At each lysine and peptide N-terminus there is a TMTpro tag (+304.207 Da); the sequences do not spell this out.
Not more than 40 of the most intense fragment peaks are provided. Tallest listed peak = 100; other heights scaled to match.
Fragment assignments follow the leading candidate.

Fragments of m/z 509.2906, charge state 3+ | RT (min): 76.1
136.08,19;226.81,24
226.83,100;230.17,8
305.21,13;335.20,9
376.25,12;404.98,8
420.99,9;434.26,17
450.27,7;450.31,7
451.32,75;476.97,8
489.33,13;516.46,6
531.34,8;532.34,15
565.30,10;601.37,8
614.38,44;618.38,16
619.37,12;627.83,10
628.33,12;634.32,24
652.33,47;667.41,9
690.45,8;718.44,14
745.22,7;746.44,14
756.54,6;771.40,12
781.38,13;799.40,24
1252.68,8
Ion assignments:
| m/z | ion |
|---|---|
| 136.08 | imm. Y |
| 305.21 | intact tag |
| 434.26 | b1 |
| 451.32 | y1 |
| 565.30 | b2 |
| 614.38 | y2 |
| 634.32 | b3-H2O |
| 652.33 | b3 |
| 771.40 | a4 |
| 781.38 | b4-H2O |
| 799.40 | b4 |
Interpretation: EMSFLYK (0.99)
Mods: only the fixed ones
Calculated mass: 1524.8507 Da
Mass error: -0.5 ppm
Share of listed intensity explained: 45%
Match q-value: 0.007
Protein match: Elongation factor P (efp, Q6MKB4)
Position in protein: 69-75
Neutral mass: 1524.850 Da

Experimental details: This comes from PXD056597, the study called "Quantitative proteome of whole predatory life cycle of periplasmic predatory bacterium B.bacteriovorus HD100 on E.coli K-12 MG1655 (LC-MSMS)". The origin of the sample is Bdellovibrio bacteriovorus HD100. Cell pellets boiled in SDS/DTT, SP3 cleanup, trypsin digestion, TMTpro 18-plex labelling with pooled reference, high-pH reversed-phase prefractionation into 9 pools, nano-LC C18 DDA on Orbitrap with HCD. Conditions of this sample: strain: HD100 and K-12 MG1655; material: cell pellet; genotype: wild type; medium: Ca/HEPES buffer. Digestion protease: trypsin. Analysis was carried out on Orbitrap Fusion Lumos.